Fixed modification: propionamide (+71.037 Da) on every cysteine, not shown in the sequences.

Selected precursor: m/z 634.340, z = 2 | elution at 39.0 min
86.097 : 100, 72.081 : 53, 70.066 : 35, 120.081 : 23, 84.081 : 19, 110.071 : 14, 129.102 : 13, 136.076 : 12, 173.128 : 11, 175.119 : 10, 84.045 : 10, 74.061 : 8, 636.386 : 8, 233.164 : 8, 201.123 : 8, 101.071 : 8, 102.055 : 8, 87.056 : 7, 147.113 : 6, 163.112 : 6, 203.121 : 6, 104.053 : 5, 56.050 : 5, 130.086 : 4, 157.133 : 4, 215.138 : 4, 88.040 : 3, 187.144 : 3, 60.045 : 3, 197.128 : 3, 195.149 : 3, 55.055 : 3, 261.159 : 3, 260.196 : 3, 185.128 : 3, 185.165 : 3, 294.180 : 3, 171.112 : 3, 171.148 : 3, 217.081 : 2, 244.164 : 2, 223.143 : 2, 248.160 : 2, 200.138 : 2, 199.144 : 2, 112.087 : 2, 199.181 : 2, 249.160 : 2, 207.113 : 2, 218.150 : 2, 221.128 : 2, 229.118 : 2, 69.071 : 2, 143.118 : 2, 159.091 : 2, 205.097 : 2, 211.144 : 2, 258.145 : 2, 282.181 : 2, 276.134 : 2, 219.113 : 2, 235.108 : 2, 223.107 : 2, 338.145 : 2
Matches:
- FLSTEAISIMR: tentative, 40%
Precursor neutral mass: 1266.665 Da
Explained peaks: 86.097 (imm. L/I); 120.081 (imm. F); 175.119 (y1); 84.045 (imm. E-H2O); 74.061 (imm. T); 233.164 (a2); 102.055 (imm. E); 104.053 (imm. M); 60.045 (imm. S); 261.159 (b2); 112.087 (imm. R-NH3)

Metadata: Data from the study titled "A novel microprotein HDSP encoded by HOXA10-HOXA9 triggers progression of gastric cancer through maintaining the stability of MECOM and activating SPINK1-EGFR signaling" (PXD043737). The sample derives from Homo sapiens. Proteolysis: trypsin. The measurements used Q Exactive HF as the mass spectrometer and HCD for fragmentation.